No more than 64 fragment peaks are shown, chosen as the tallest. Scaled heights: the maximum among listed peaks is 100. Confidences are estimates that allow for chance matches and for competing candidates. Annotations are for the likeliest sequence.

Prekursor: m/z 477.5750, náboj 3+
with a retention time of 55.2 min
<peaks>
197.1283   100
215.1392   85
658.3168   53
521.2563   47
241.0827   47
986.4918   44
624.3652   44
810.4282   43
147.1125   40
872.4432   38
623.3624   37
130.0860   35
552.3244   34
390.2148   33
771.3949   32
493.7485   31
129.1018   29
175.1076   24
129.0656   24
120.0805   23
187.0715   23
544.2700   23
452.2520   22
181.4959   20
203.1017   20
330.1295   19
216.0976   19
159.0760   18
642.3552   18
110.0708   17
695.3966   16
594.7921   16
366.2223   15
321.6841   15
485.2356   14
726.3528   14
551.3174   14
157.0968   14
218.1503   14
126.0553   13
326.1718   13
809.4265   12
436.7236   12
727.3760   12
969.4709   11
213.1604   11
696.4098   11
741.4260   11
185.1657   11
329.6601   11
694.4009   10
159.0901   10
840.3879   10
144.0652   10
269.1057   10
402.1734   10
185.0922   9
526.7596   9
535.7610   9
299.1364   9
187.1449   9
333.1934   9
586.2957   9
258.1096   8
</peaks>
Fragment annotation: 147.1125 -> y_1 +K, 333.1934 -> y_2 +W, 390.2148 -> y_3 +G, 521.2563 -> y_4 +M, 658.3168 -> y_5 +H, 329.6601 -> y_5++, 771.3949 -> y_6 +L, 872.4432 -> y_7 +T, 436.7236 -> y_7++, 986.4918 -> y_8 +N, 493.7485 -> y_8++, 544.2700 -> y_9++ +T, 594.7921 -> y_10++ +T, 129.1018 -> y_1-H2O, 130.0860 -> y_1-NH3, 969.4709 -> y_8-NH3, 485.2356 -> y_8-NH3++, 535.7610 -> y_9-NH3++, 326.1718 -> b_3-H2O, 215.1392 -> a_2, 175.1076 -> internal-TT-CO, 185.0922 -> internal-TT-H2O, 203.1017 -> internal-TT, 216.0976 -> internal-TN, 269.1057 -> internal-HM, 110.0708 -> imm(H), 159.0901 -> imm(W)
Likeliest peptide: EITTNTLHMGWK
Confidence: 0.99
Alternative assignments: n/a
Formula: C63H99N17O19S
Precursor error: +0.5 ppm
Matched intensity: 48%
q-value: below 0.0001
Source protein: Alveolin domain containing intermediate filament IMC7 (IMC7, S8GJM7)
Protein's organism: Toxoplasma gondii
Residues whose order the peaks leave open: E1-I2

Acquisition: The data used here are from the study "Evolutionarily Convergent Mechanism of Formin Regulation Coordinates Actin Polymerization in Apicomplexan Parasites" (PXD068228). Species sampled: Toxoplasma gondii ME49. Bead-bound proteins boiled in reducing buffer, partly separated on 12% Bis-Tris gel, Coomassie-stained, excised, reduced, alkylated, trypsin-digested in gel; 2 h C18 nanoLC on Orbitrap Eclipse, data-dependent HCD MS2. Recorded for this sample: strain: ME49; extract: in-gel tryptic digest. Protease for the digest: trypsin. The spectra were recorded on Orbitrap Eclipse.